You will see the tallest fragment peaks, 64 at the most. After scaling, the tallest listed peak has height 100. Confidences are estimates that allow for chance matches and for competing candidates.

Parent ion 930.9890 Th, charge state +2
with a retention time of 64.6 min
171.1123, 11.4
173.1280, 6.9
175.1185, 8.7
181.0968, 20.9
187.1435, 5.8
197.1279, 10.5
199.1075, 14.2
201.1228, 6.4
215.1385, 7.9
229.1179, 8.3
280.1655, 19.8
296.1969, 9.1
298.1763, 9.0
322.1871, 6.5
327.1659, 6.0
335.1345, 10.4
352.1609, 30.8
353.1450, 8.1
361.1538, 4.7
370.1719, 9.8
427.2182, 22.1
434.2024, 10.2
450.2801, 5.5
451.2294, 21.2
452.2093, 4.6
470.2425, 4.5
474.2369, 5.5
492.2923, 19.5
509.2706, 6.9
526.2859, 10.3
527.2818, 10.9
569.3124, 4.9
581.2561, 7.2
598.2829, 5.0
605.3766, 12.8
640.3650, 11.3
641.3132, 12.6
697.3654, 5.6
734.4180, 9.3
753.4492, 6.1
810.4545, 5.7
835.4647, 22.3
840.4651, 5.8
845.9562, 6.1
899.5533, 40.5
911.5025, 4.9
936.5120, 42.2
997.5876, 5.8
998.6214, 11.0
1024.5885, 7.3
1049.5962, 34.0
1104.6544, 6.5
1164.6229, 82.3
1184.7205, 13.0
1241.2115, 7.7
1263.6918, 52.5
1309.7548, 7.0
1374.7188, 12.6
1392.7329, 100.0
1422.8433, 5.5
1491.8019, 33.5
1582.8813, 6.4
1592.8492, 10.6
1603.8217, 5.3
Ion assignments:
175.1185: y1 +R
322.1871: y2 +F
492.2923: y4 +GL
605.3766: y5 +L
734.4180: y6 +E
835.4647: y7 +T
936.5120: y8 +T
1049.5962: y9 +L
1164.6229: y10 +D
1263.6918: y11 +V
1392.7329: y12 +E
1491.8019: y13 +V
1592.8492: y14 +T
370.1719: b4
598.2829: b6 +VE
1374.7188: y12-H2O
352.1609: b4-H2O
353.1450: b4-NH3
451.2294: b5-H2O
452.2093: b5-NH3
581.2561: b6-NH3
171.1123: internal LG
173.1280: internal TV-CO
181.0968: internal PT-H2O
187.1435: internal LT-CO
197.1279: internal LT-H2O
199.1075: internal PT
201.1228: internal TV
215.1385: internal LT
229.1179: internal VE
280.1655: internal PTV-H2O
298.1763: internal PTV
427.2182: internal PTVE
526.2859: internal PTVEV
641.3132: internal PTVEVD
ID: GNPTVEVDLTTELGLFR, 0.99
Modified residues: none; Formula: C82H133N21O28; Theoretical neutral mass: 1859.9629 Da; Precursor mass error: +0.3 ppm; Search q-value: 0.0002; Residues whose order the peaks leave open: G1-P3, G14-L15

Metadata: organism=Drosophila melanogaster. Proteins were subjected to digestion with trypsin. Recorded with HCD fragmentation (instrument: Orbitrap Eclipse).